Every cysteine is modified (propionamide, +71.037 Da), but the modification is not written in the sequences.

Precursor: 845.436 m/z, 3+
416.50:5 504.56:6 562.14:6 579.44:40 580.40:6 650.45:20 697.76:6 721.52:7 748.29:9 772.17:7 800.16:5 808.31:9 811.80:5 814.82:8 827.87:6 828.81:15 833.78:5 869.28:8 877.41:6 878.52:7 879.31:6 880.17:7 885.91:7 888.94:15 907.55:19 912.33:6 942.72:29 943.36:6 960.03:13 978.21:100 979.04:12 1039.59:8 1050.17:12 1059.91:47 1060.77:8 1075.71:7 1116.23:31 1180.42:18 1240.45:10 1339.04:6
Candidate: IDGN(+0.98)PIRVSEMLSTLEGAAYIQR, about even; else IDGNPIRVSEMLSTLEGAAYIQR selected as M+1, less likely
The extra dalton could be deamidation or an isotope peak.
Precursor neutral mass: 2533.286 Da
Peak assignments, assuming the first:
416.50 y3
579.44 y4
650.45 y5
721.52 y6
907.55 y8
814.82 b15(2+)
943.36 b18(2+)
978.21 b19(2+)
1059.91 b20(2+)
1180.42 b22(2+)
1116.23 y20-H2O(2+) or b21(2+)
580.40 y4 isotope

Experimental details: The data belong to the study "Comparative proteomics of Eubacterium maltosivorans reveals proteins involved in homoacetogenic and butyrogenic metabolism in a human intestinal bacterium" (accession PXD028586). Sample species: Eubacterium maltosivorans. The sample: material: cells; time: late exponential phase. The digesting enzyme was trypsin. The instrument in this experiment was LTQ Orbitrap; ions were fragmented by CID. Fragment m/z values are accurate only to about 0.5.